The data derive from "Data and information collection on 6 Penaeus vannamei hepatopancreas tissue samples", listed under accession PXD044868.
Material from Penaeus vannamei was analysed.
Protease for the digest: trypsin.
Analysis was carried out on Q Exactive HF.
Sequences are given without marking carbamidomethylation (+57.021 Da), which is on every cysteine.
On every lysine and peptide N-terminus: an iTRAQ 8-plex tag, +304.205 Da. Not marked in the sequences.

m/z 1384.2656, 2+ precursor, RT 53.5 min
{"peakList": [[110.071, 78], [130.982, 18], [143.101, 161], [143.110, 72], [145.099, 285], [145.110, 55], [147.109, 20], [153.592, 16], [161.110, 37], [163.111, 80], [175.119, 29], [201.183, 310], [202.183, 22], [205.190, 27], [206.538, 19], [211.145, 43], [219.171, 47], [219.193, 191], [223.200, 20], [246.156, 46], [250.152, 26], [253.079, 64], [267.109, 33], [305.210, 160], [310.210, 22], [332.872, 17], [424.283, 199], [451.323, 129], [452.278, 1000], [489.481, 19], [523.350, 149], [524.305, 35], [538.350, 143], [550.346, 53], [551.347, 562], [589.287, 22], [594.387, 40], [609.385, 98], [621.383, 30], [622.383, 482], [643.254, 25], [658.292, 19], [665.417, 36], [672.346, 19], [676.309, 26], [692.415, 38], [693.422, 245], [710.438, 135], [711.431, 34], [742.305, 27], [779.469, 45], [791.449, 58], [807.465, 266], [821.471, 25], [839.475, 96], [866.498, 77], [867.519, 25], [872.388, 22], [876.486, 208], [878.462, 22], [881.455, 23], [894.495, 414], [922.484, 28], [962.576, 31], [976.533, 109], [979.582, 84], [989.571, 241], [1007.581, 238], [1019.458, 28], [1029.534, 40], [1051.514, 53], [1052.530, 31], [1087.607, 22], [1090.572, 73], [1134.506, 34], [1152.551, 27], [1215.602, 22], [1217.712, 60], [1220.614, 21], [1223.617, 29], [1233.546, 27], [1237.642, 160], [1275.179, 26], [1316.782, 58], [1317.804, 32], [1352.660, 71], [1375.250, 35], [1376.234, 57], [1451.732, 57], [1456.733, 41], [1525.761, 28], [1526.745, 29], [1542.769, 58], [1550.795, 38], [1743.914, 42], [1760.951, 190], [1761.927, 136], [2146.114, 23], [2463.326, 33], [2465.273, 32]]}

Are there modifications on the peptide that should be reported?
No modification to report.

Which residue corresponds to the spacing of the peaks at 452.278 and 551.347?
The separation is 99.069, consistent with valine (V) at residue mass 99.068.

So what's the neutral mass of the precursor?
(m/z − 1.00728) × 2 = 2766.517 Da.

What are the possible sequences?
FVAANSLPLVVDFNHETASK (confidence 0.99)

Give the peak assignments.
451.323 [y(1)], 538.350 [y(2)], 609.385 [y(3)], 710.438 [y(4)], 839.475 [y(5)], 976.533 [y(6)], 1090.572 [y(7)], 1237.642 [y(8)], 1352.660 [y(9)], 1451.732 [y(10)], 1550.795 [y(11)], 1760.951 [y(13)], 2146.114 [y(17)], 452.278 [b(1)], 551.347 [b(2)], 622.383 [b(3)], 693.422 [b(4)], 807.465 [b(5)], 894.495 [b(6)], 1007.581 [b(7)], 1217.712 [b(9)], 1316.782 [b(10)], 1029.534 [b(16)++], 692.415 [y(4)-H2O], 821.471 [y(5)-H2O], 1220.614 [y(8)-NH3], 1743.914 [y(13)-NH3], 876.486 [b(6)-H2O], 989.571 [b(7)-H2O], 1087.607 [b(8)-NH3], 424.283 [a(1)], 523.350 [a(2)], 594.387 [a(3)], 779.469 [a(5)], 866.498 [a(6)], 979.582 [a(7)], 1375.250 [prec-H2O++], 211.145 [int(LP)], 267.109 [int(HE)], 310.210 [int(PLV)], 524.305 [int(PLVVD)], 110.071 [imm H], 305.210 [cleaved tag]

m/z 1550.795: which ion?
m/z 1550.795 is identified as y(11), representing the last 11 residues (VVDFNHETASK), charge 1+.

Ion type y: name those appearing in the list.
y1, y2, y3, y4, y5, y6, y7, y8, y9, y10, y11, y13 and y17.

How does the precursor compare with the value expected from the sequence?
0.0 ppm, based on a calculated m/z of 1384.2656.

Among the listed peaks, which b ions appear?
b1, b2, b3, b4, b5, b6, b7, b9, b10 and b16.